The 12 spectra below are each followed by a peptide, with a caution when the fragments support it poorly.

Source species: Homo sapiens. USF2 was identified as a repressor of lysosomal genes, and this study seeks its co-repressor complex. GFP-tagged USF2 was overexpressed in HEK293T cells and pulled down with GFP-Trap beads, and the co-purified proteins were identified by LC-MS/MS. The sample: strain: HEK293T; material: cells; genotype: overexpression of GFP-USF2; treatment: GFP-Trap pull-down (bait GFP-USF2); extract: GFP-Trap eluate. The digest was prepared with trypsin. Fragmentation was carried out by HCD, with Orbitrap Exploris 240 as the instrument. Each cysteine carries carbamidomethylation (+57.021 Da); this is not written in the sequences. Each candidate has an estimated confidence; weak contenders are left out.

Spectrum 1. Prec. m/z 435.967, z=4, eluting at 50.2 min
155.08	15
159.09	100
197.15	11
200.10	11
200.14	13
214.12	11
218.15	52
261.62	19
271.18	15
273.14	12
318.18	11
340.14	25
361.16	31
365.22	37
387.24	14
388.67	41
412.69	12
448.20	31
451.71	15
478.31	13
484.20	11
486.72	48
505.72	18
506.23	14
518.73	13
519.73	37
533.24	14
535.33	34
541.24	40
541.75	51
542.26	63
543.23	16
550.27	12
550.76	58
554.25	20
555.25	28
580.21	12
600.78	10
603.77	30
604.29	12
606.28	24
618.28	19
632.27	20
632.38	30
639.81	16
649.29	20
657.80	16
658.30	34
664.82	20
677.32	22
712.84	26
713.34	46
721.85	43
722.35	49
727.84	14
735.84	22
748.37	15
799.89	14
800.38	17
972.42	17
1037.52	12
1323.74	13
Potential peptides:
- AAGVNVEPFWPGLFAK plus a calcium ion in place of two protons (+37.947 Da), site not determined	90%
Species: Homo sapiens
Observed mass: 1739.839 Da
Annotation: W immonium = 159.09 | b3 = 200.10 | y2-H2O = 200.14 | y2 = 218.15 | internal GLF = 318.18 | y3 = 365.22 | y4 = 478.31 | y5 = 535.33 | y10-H2O++ = 606.28 | y6 = 632.38 | y11++ = 664.82 | y12-H2O++ = 712.84 | y12-NH3++ = 713.34 | y12++ = 721.85 | y12++ isotope = 722.35 | y14++ = 799.89 | y14++ isotope = 800.38

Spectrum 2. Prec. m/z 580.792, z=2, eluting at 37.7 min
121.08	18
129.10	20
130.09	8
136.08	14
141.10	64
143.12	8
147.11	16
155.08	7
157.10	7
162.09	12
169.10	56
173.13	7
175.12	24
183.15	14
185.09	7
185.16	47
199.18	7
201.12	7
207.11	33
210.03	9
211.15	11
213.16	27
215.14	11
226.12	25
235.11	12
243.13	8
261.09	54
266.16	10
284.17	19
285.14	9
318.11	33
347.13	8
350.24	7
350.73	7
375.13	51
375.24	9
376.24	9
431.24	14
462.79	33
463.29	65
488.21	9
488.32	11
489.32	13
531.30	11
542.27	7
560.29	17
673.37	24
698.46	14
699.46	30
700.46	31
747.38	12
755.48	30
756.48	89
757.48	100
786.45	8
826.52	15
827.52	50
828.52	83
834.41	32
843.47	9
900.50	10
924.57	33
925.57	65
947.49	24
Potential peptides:
- YN[Ammonia-loss]GGLLEFHK	70%
Observed mass: 1159.569 Da
Annotation: y1-H2O = 129.10 | y1-NH3 = 130.09 | Y immonium = 136.08 | y1 = 147.11 | b2 = 261.09 | y2-H2O = 266.16 | y2 = 284.17 | b3 = 318.11 | a4 = 347.13 | b4 = 375.13 | y3 = 431.24 | b5 = 488.21 | y4-H2O = 542.27 | y4 = 560.29 | y5 = 673.37 | y6 = 786.45 | y7 = 843.47 | y8 = 900.50

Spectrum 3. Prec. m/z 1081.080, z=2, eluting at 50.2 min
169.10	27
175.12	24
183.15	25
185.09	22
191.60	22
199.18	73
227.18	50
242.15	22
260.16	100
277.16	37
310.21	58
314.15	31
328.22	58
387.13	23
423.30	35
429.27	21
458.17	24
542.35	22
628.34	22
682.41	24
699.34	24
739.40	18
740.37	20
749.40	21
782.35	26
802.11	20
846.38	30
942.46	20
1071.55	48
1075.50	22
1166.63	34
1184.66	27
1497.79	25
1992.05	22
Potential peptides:
- IITITGTQDQIQNAQYLLQ	90%
Monoisotopic mass: 2160.1426 Da
Explained intensity: 60%
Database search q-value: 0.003
Species: Homo sapiens
Observed mass: 2160.145 Da
Annotation: a2 = 199.18 | b2 = 227.18 | y2 = 260.16 | internal YL = 277.16 | b3-H2O = 310.21 | internal QNA = 314.15 | b3 = 328.22 | b4-H2O = 423.30 | internal ITIT = 429.27 | b5 = 542.35 | b7-H2O = 682.41 | b10 = 1071.55 | b11-H2O = 1166.63 | b11 = 1184.66 | b14 = 1497.79

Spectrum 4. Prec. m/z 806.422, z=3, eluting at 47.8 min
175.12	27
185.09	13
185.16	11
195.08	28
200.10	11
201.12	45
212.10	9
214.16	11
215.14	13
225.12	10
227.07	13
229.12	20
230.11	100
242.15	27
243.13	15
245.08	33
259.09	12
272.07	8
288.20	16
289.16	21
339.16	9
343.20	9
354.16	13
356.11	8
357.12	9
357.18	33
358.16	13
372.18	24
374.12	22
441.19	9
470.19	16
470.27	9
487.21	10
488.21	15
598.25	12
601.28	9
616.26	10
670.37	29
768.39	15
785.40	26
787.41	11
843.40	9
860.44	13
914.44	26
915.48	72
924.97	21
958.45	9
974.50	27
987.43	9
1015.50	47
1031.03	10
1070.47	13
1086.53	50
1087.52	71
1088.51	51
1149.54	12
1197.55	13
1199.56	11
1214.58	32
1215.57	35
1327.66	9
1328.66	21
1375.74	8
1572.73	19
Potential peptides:
- DIQLVEALCGFQKPISTLDNR	99%
Monoisotopic mass: 2416.2420 Da
Explained intensity: 25%
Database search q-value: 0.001
Species: Homo sapiens
Observed mass: 2416.244 Da
Annotation: y1 = 175.12 | a2 = 201.12 | b2 = 229.12 | y2 = 289.16 | b3-H2O = 339.16 | b3 = 357.18 | b4 = 470.27 | y5-NH3 = 601.28 | y13++ = 768.39 | y15++ = 860.44 | y8 = 915.48 | y16++ = 924.97 | y17++ = 974.50 | y18++ = 1031.03 | y12 = 1375.74

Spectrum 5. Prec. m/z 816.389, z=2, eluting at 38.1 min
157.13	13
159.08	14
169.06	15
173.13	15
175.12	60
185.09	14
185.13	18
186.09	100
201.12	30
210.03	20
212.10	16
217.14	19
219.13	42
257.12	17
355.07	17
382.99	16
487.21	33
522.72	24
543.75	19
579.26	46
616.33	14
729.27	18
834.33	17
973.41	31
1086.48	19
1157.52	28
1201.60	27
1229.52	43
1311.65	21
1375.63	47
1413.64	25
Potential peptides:
- ANAPSCDRLEDLASL	85%
Monoisotopic mass: 1630.7621 Da
Explained intensity: 33%
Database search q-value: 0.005
Species: Homo sapiens
Observed mass: 1630.763 Da
Annotation: b2-NH3 = 169.06 | b2 = 186.09 | y2-H2O = 201.12 | y2 = 219.13 | b3 = 257.12 | b11 = 1229.52 | b13 = 1413.64

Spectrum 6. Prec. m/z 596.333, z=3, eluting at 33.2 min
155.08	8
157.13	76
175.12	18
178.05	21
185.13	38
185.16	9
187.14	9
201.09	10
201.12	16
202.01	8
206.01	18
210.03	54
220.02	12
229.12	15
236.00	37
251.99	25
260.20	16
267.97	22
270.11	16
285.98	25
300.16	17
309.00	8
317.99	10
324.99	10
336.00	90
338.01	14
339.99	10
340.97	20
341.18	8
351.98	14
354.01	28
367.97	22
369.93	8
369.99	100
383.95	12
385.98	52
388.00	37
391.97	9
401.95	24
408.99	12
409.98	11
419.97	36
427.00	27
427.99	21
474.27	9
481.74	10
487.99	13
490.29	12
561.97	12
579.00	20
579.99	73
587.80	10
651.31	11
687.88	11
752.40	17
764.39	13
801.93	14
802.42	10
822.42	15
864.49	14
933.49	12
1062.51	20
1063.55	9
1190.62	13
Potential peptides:
- ALVEALKENDTLTEIK	99%
Monoisotopic mass: 1785.9724 Da
Explained intensity: 18%
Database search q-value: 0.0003
Species: Homo sapiens
Observed mass: 1785.977 Da
Annotation: a2 = 157.13 | b2 = 185.13 | y2 = 260.20 | y4 = 490.29 | y12++ = 687.88 | y13++ = 752.40 | b14++ = 764.39 | y14++ = 801.93 | y7-NH3 = 802.42 | y8 = 933.49 | y9 = 1062.51 | y10 = 1190.62

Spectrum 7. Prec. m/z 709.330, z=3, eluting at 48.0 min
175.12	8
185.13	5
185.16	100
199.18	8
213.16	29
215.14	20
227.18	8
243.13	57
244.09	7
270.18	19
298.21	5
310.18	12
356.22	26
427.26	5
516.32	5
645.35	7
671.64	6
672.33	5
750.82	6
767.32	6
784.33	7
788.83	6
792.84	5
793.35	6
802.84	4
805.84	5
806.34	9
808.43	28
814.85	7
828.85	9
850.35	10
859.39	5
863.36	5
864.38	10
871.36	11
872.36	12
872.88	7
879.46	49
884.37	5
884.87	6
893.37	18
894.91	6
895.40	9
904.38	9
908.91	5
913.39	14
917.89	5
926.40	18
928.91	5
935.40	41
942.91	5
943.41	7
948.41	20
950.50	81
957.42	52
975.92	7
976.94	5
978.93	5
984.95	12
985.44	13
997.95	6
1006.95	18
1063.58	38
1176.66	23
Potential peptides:
- IVGLDQVTGMTETAFGSAYK with a calcium ion in place of two protons (+37.947 Da) (unlocalised)	40%
Observed mass: 2124.968 Da
Annotation: a2 = 185.16 | b2 = 213.16 | b3 = 270.18 | y2 = 310.18 | y19+++ = 671.64 | y6 = 672.33 | y14++ = 750.82 | y15-H2O++ = 805.84 | y15-NH3++ = 806.34 | y15++ = 814.85 | y16-H2O++ = 863.36 | y16++ = 872.36 | y17++ = 928.91 | y18-H2O++ = 948.41 | y18++ = 957.42 | y19-H2O++ = 997.95 | y19++ = 1006.95

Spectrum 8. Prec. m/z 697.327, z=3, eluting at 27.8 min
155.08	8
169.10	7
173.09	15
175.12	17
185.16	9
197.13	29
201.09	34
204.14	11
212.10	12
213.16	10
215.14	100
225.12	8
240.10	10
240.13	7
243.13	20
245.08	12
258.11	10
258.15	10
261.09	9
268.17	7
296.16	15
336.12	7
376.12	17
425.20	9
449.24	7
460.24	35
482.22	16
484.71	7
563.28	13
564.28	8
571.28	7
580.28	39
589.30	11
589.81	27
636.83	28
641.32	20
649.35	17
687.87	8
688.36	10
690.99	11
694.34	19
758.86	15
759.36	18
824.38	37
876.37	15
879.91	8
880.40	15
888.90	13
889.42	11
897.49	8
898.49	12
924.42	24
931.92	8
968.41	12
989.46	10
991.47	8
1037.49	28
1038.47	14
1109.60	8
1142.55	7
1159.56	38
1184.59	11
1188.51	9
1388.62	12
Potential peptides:
- EIAEMEDIPSRTEEPSEK	90%
Monoisotopic mass: 2088.9521 Da
Explained intensity: 54%
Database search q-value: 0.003
Species: Homo sapiens
Observed mass: 2088.959 Da
Annotation: y3-H2O++ = 173.09 | internal AE = 201.09 | a2 = 215.14 | b2-H2O = 225.12 | b2 = 243.13 | internal ED = 245.08 | y2-H2O = 258.15 | internal EM = 261.09 | b3-H2O = 296.16 | internal MED = 376.12 | b4-H2O = 425.20 | y4 = 460.24 | y5-H2O = 571.28 | y10++ = 580.28 | y11++ = 636.83 | y12++ = 694.34 | y13++ = 758.86 | y13++ isotope = 759.36 | y14++ = 824.38 | y15-H2O++ = 879.91 | y15-NH3++ = 880.40 | y15++ = 888.90 | y16++ = 924.42 | y10-NH3 = 1142.55 | y10 = 1159.56

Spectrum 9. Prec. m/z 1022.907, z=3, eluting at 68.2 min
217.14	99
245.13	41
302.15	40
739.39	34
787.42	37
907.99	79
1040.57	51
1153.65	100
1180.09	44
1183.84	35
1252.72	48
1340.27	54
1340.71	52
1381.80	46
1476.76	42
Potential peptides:
- HAFEIIHLLTGEN[Deamidated]PLQVLVNAIINSGPR	35%
- HAFEIIHLLTGENPLQVLVNAIINSGPR with an M+1 precursor	15%
Deamidation and a 13C precursor both add about 1 Da.
Observed mass: 3065.699 Da
Annotation under the best match: b14++ = 787.42 | b16++ = 907.99 | y10 = 1040.57 | y11 = 1153.65 | y12 = 1252.72 | b13 = 1476.76

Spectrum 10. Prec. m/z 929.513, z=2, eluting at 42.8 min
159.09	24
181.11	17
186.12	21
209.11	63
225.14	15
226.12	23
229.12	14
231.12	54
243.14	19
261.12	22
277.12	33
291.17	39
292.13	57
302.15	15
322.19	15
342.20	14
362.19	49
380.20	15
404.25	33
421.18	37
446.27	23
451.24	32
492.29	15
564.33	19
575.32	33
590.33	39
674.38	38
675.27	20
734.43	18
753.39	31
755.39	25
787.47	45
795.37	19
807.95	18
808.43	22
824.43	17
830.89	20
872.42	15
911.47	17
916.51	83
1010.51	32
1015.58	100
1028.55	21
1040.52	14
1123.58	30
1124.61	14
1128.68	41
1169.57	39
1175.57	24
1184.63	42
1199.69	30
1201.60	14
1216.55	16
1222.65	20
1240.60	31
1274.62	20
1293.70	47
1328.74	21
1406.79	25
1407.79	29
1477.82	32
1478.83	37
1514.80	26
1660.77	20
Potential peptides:
- NKHAIAVIWAYWLGSK with an M+1 precursor	99%
Monoisotopic mass: 1856.0097 Da
Explained intensity: 41%
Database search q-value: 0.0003
Species: Homo sapiens
Observed mass: 1857.011 Da (M+1 peak)
Annotation: W immonium = 159.09 | b2-H2O = 225.14 | b2-NH3 = 226.12 | b2 = 243.14 | y3 = 291.17 | internal HAI = 322.19 | b3-H2O = 362.19 | b3 = 380.20 | y4 = 404.25 | b4 = 451.24 | b5 = 564.33 | y5 = 590.33 | b7 = 734.43 | y6 = 753.39 | y14++ = 807.95 | y7 = 824.43 | y8 = 1010.51 | b9-H2O = 1015.58 | y9 = 1123.58 | y10 = 1222.65 | y11 = 1293.70 | y12 = 1406.79 | y12 isotope = 1407.79 | y13 = 1477.82 | y13 isotope = 1478.83

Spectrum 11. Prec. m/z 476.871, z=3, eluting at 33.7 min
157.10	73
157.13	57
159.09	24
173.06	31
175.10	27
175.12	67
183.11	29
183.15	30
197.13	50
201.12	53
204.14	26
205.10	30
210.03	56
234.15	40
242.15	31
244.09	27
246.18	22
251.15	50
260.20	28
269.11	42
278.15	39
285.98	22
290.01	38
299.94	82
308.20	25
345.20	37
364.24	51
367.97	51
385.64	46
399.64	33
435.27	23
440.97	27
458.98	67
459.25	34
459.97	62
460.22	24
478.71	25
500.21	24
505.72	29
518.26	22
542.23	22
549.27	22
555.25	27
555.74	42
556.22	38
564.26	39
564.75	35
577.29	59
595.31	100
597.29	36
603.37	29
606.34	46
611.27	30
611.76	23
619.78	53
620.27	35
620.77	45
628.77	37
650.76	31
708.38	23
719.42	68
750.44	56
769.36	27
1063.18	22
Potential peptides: no peptide assigned
Observed mass: 1427.591 Da

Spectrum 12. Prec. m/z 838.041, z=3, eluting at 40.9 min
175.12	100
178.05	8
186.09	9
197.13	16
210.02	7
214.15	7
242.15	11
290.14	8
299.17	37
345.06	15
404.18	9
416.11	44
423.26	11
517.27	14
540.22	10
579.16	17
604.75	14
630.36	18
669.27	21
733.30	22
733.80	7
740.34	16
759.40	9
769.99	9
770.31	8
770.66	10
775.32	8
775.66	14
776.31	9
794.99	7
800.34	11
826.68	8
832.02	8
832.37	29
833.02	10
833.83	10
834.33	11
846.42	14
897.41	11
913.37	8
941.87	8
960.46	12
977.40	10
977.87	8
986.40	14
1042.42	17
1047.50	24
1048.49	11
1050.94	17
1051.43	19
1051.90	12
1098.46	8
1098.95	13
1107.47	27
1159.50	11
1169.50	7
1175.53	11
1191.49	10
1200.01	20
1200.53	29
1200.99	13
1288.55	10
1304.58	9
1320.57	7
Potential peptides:
- LGQLEEELEEEQSNSELLNDR with a calcium ion in place of two protons (+37.947 Da); the site is not settled	90%
Species: Homo sapiens
Observed mass: 2511.101 Da
Annotation: y1 = 175.12 | internal GQ = 186.09 | internal QL-CO = 214.15 | internal QL = 242.15 | y2 = 290.14 | b3 = 299.17 | y3 = 404.18 | y4 = 517.27 | y5 = 630.36 | y6 = 759.40 | y20+++ = 800.34 | precursor-H2O+++ = 832.02 | precursor-NH3+++ = 832.37 | y7 = 846.42 | y15-NH3++ = 913.37 | y8 = 960.46 | y16-H2O++ = 977.40 | y16++ = 986.40 | y17-NH3++ = 1042.42 | y9 = 1047.50 | y17++ = 1050.94 | y18-H2O++ = 1098.46 | y18-NH3++ = 1098.95 | y18++ = 1107.47 | b10-NH3 = 1191.49 | y20++ = 1200.01